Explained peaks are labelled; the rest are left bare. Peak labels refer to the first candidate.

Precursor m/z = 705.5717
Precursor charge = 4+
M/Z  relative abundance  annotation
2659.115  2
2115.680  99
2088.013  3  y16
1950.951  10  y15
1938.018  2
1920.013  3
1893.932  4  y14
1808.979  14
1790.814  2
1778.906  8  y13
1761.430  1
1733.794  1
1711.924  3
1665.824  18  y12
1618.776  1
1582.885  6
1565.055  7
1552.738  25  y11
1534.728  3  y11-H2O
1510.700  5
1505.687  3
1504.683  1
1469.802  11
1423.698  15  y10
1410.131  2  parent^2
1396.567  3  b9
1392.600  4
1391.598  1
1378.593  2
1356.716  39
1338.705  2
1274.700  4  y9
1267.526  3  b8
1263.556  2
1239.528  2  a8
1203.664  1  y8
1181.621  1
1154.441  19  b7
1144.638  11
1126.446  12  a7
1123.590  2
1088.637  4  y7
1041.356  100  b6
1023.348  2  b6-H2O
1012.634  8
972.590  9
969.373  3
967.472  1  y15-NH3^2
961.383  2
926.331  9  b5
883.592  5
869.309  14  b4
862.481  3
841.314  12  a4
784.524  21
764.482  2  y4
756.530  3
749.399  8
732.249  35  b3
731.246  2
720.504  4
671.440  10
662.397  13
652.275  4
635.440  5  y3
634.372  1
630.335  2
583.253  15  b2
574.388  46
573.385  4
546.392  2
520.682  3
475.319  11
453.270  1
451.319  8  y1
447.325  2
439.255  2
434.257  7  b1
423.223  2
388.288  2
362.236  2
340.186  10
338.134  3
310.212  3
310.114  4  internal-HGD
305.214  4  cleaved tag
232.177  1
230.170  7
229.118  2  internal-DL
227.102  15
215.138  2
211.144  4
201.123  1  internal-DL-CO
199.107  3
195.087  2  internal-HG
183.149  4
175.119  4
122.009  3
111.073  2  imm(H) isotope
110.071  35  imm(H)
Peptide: [+304.2071]-EC[+45.9877]C[+45.9877]HGDLLEC[+45.9877]ADD[-18.0106]RAELAK[+304.2071], probability 30% / [+304.2071]-EC[+45.9877]C[+45.9877]HGDLLEC[+45.9877]AD[-18.0106]DRAELAK[+304.2071], probability 5% / none of these, probability 65%
Positional isomers that this scan does not fully resolve.
Observed mass: 2818.258 Da

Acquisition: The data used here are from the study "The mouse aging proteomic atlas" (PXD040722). Sample organism: Mus musculus. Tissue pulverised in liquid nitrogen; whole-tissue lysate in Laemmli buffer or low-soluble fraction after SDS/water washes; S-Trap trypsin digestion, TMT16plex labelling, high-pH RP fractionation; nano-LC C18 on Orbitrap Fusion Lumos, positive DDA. The sample: strain: C57BL/6J; genotype: wild type; mixed in run: ages 6, 15, 24 and 30 months. The protease used was trypsin. For these measurements the instrument was Orbitrap Fusion Lumos.